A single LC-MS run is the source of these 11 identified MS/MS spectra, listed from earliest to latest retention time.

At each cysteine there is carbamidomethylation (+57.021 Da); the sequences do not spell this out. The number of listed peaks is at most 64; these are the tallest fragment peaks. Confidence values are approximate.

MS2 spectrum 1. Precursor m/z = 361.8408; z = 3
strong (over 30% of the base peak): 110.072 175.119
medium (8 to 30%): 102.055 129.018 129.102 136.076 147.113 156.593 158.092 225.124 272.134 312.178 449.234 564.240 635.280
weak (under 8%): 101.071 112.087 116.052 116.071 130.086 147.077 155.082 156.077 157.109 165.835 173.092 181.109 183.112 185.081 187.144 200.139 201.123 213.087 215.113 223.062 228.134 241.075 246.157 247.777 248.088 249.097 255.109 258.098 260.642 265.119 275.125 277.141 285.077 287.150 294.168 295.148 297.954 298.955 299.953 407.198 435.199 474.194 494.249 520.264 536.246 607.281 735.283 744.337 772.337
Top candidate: DRYEAHHR (near certain)
Modified residues: none | Intensity explained: 68% | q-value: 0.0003
Matched peaks:
* 175.119 = y(1)
* 312.178 = y(2)
* 156.593 = y(2)++
* 449.234 = y(3)
* 225.124 = y(3)++
* 260.642 = y(4)++
* 272.134 = b(2)
* 435.199 = b(3)
* 564.240 = b(4)
* 635.280 = b(5)
* 772.337 = b(6)
* 157.109 = y(1)-H2O
* 158.092 = y(1)-NH3
* 294.168 = y(2)-H2O
* 295.148 = y(2)-NH3
* 255.109 = b(2)-NH3
* 407.198 = a(3)
* 536.246 = a(4)
* 607.281 = a(5)
* 275.125 = HH internal
* 102.055 = immonium E
* 110.072 = immonium H
* 112.087 = immonium R-NH3
* 136.076 = immonium Y

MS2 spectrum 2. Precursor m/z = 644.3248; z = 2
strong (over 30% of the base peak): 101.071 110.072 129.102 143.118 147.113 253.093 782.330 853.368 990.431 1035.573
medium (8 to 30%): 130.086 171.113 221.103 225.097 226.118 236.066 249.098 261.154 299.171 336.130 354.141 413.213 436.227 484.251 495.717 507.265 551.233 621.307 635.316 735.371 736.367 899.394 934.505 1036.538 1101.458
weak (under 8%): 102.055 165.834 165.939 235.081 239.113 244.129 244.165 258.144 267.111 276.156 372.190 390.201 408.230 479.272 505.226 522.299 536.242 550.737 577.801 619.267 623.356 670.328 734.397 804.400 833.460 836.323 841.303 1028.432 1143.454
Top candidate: DHTTVIHAHEK (near certain)
Modified residues: none | Intensity explained: 49% | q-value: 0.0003
Matched peaks:
* 147.113 = y(1)
* 276.156 = y(2)
* 413.213 = y(3)
* 484.251 = y(4)
* 621.307 = y(5)
* 734.397 = y(6)
* 833.460 = y(7)
* 934.505 = y(8)
* 253.093 = b(2)
* 354.141 = b(3)
* 804.400 = b(7)
* 129.102 = y(1)-H2O
* 130.086 = y(1)-NH3
* 258.144 = y(2)-H2O
* 408.230 = y(7)-H2O++
* 577.801 = y(10)-H2O++
* 235.081 = b(2)-H2O
* 336.130 = b(3)-H2O
* 536.242 = b(5)-H2O
* 225.097 = a(2)
* 635.316 = precursor-H2O++
* 221.103 = HT-H2O internal
* 239.113 = HT internal
* 249.098 = HE-H2O internal
* 267.111 = HE internal
* 102.055 = immonium E
* 110.072 = immonium H

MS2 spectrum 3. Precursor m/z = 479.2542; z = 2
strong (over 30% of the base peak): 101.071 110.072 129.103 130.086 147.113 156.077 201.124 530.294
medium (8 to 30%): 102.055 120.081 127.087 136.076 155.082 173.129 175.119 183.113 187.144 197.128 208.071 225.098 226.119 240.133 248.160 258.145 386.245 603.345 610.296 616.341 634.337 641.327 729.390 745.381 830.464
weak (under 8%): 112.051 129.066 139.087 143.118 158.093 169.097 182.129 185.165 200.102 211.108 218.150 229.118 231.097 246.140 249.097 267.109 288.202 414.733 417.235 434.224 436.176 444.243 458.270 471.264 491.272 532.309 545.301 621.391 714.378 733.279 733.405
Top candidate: EVAQGSPAAK (near certain)
Modified residues: none | Intensity explained: 38% | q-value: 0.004
Matched peaks:
* 147.113 = y(1)
* 218.150 = y(2)
* 530.294 = y(6)
* 729.390 = y(8)
* 414.733 = y(9)++
* 229.118 = b(2)
* 129.103 = y(1)-H2O
* 130.086 = y(1)-NH3
* 641.327 = y(7)-NH3
* 211.108 = b(2)-H2O
* 102.055 = a(1)
* 201.124 = a(2)
* 240.133 = PAA internal
* 101.071 = immonium Q
Looks chimeric with: KPVTVTADK (2+, m/z 479.78): y(4) 434.224, y(6) 634.337, y(7) 733.405, y(8) 830.464

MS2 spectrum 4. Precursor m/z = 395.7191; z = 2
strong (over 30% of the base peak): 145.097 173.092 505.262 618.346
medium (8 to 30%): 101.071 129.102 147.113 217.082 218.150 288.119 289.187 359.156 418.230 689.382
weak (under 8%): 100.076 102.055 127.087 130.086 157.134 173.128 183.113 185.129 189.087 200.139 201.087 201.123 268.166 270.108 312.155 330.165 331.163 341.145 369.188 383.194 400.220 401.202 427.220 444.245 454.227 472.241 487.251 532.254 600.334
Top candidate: TALSEAAK (near certain)
Modified residues: none | Intensity explained: 89% | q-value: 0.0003
Matched peaks:
* 147.113 = y(1)
* 218.150 = y(2)
* 289.187 = y(3)
* 418.230 = y(4)
* 505.262 = y(5)
* 618.346 = y(6)
* 689.382 = y(7)
* 173.092 = b(2)
* 129.102 = y(1)-H2O
* 130.086 = y(1)-NH3
* 200.139 = y(2)-H2O
* 201.123 = y(2)-NH3
* 400.220 = y(4)-H2O
* 401.202 = y(4)-NH3
* 487.251 = y(5)-H2O
* 600.334 = y(6)-H2O
* 268.166 = b(3)-H2O
* 145.097 = a(2)
* 157.134 = AL-CO internal
* 185.129 = AL internal
* 189.087 = SE-CO internal
* 201.087 = EA internal
* 217.082 = SE internal
* 270.108 = SEA-H2O internal
* 288.119 = SEA internal
* 312.155 = LSE-H2O internal
* 330.165 = LSE internal
* 359.156 = SEAA internal
* 102.055 = immonium E

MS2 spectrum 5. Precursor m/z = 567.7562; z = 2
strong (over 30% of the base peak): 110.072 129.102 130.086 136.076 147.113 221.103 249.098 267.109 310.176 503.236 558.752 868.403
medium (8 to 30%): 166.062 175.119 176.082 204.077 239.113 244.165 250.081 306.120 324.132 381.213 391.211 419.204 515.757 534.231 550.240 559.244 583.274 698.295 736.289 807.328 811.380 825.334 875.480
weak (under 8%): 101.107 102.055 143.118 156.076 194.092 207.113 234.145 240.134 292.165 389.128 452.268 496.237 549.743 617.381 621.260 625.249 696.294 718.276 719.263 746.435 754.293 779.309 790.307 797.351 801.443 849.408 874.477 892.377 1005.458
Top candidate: EHGLDSDAYK (near certain)
Modified residues: none | Intensity explained: 76% | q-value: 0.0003
Matched peaks:
* 147.113 = y(1)
* 310.176 = y(2)
* 381.213 = y(3)
* 496.237 = y(4)
* 583.274 = y(5)
* 698.295 = y(6)
* 811.380 = y(7)
* 868.403 = y(8)
* 1005.458 = y(9)
* 503.236 = y(9)++
* 267.109 = b(2)
* 324.132 = b(3)
* 754.293 = b(7)
* 825.334 = b(8)
* 129.102 = y(1)-H2O
* 130.086 = y(1)-NH3
* 292.165 = y(2)-H2O
* 249.098 = b(2)-H2O
* 306.120 = b(3)-H2O
* 419.204 = b(4)-H2O
* 534.231 = b(5)-H2O
* 621.260 = b(6)-H2O
* 736.289 = b(7)-H2O
* 807.328 = b(8)-H2O
* 102.055 = a(1)
* 239.113 = a(2)
* 558.752 = precursor-H2O++
* 559.244 = precursor-NH3++
* 389.128 = DSDA internal
* 101.107 = immonium K
* 110.072 = immonium H
* 136.076 = immonium Y

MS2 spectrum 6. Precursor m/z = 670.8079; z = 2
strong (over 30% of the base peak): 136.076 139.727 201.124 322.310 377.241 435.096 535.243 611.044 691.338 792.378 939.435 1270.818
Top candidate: ENGTFTGVADSSR (very likely)
Modified residues: none | Intensity explained: 38% | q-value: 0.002
Matched peaks:
* 535.243 = y(5)
* 691.338 = y(7)
* 792.378 = y(8)
* 939.435 = y(9)

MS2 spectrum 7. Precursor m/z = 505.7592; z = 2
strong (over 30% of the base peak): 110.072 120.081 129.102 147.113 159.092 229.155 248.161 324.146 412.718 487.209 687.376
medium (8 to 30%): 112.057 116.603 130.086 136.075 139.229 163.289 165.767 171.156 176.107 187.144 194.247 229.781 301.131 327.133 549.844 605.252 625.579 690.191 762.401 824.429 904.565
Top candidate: WHYYITK (near certain)
Modified residues: none | Intensity explained: 60% | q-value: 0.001
Matched peaks:
* 147.113 = y(1)
* 248.161 = y(2)
* 687.376 = y(5)
* 824.429 = y(6)
* 412.718 = y(6)++
* 324.146 = b(2)
* 487.209 = b(3)
* 129.102 = y(1)-H2O
* 130.086 = y(1)-NH3
* 301.131 = HY internal
* 327.133 = YY internal
* 110.072 = immonium H
* 136.075 = immonium Y
* 159.092 = immonium W

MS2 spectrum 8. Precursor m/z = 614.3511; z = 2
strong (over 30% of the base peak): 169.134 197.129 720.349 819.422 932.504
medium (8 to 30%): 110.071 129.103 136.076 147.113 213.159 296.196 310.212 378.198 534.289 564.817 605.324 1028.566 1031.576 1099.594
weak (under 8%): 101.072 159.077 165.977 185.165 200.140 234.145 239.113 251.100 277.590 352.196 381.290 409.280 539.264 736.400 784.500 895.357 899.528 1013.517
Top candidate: VPVIVDAGVGSSK (near certain)
Modified residues: none | Intensity explained: 81% | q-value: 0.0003
Matched peaks:
* 147.113 = y(1)
* 234.145 = y(2)
* 378.198 = y(4)
* 534.289 = y(6)
* 605.324 = y(7)
* 720.349 = y(8)
* 819.422 = y(9)
* 932.504 = y(10)
* 1031.576 = y(11)
* 564.817 = y(12)++
* 197.129 = b(2)
* 296.196 = b(3)
* 409.280 = b(4)
* 129.103 = y(1)-H2O
* 169.134 = a(2)
* 185.165 = VI-CO internal
* 213.159 = VI internal
* 310.212 = PVI internal

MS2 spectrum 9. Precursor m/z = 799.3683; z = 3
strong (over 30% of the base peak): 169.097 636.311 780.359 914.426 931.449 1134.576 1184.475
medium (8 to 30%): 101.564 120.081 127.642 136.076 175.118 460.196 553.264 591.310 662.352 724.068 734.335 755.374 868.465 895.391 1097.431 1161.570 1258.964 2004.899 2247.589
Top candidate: QTKPDPYTPALSSDDGSPYSNR (very likely)
Modified residues: none | Intensity explained: 55% | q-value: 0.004
Matched peaks:
* 175.118 = y(1)
* 636.311 = y(5)
* 780.359 = y(7)
* 895.391 = y(8)
* 1097.431 = y(10)
* 1184.475 = y(11)
* 931.449 = b(8)
* 553.264 = b(5)-NH3
* 914.426 = b(8)-NH3
* 169.097 = PA internal
* 136.076 = immonium Y

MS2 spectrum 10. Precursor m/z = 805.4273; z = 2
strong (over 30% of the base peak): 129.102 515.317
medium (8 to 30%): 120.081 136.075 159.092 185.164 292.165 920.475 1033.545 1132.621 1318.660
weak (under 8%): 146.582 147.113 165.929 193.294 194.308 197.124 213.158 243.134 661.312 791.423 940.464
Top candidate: YKGEVIEEFPASLK (near certain)
Modified residues: none | Intensity explained: 67% | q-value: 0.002
Matched peaks:
* 147.113 = y(1)
* 515.317 = y(5)
* 791.423 = y(7)
* 920.475 = y(8)
* 1033.545 = y(9)
* 1132.621 = y(10)
* 292.165 = b(2)
* 129.102 = y(1)-H2O
* 120.081 = immonium F
* 136.075 = immonium Y

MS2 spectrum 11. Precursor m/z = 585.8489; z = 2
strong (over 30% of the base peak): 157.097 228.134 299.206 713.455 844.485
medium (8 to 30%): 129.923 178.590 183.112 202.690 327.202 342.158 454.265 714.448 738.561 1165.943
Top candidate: VGAVMPSGLVIK (very likely)
Modified residues: none | Intensity explained: 64% | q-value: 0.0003
Matched peaks:
* 713.455 = y(7)
* 157.097 = b(2)
* 228.134 = b(3)
* 327.202 = b(4)
* 299.206 = a(4)
* 454.265 = PSGLV internal

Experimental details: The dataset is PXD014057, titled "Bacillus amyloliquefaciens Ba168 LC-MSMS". The sample is from Bacillus amyloliquefaciens. Sample details: strain: Ba168 (CGMCC 6462); material: culture supernatant proteins; medium: inorganic nitrogen medium (glucose, ammonium sulfate); time: 72 h; extract: ammonium sulfate precipitate, tryptic digest. Proteolysis: trypsin. Data acquired on Q Exactive.